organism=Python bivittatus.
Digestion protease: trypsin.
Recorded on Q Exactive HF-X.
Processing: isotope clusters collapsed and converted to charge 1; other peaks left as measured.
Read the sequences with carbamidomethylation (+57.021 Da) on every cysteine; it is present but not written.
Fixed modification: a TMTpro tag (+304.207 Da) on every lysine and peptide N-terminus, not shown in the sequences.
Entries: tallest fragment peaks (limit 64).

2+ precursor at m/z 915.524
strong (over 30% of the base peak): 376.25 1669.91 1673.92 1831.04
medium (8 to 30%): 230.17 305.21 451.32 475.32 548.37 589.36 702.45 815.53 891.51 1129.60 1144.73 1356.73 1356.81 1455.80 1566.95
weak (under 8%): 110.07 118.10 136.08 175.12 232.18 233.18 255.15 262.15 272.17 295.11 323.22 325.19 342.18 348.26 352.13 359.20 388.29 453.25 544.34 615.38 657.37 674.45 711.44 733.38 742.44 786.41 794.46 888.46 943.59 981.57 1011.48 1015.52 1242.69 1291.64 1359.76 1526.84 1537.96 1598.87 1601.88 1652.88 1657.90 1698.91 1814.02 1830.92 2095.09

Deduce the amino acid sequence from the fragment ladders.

The precursor sits at m/z 915.524 with charge 2+, so the neutral mass is 1829.033 Da.

y ladder, read from the C-terminal end, beginning with water plus a proton (19.018):
y1 175.12: +156.10 = R
y2 272.17: +97.05 = P
y3 359.20: +87.03 = S
y? 657.37: +298.17 = a gap (residues unknown)
y? 786.41: +129.04 = E
y? 1015.52: +229.11 = maybe Q + T; order not shown
What remains between the final y ion and the whole peptide (MH+)? 814.52 = a gap (residues unknown)

From a start of one proton (1.007), the b ions read from the N-terminal end:
b1 376.25: +375.24 = A with the terminal +304.21
b2 475.32: +99.07 = V
b3 589.36: +114.04 = N
b4 702.45: +113.09 = L/I
b5 815.53: +113.08 = L/I
b6 943.59: +128.06 = Q

b 943.59 plus y 786.41 differs from the neutral mass plus two protons by 101.05 = T

Putting the steps together: AVNLLQTE[298.17 Da]SPR. This is not a full sequence. L = Leu or Ile.

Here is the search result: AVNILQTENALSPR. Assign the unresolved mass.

298.17: NAL, 298.164 by calculation
Total: 1829.033 Da calculated, 1829.033 Da from the precursor.

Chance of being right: 99%
Peak assignments: 175.12 is y1+; 255.15 is y2-NH3+; 272.17 is y2+; 305.21 is cleaved tag; 342.18 is y3-NH3+; 348.26 is a1+; 359.20 is y3+; 376.25 is b1+; 475.32 is b2+; 589.36 is b3+; 657.37 is y6+; 674.45 is a4+; 702.45 is b4+; 786.41 is y7+; 815.53 is b5+; 943.59 is b6+; 1015.52 is y9+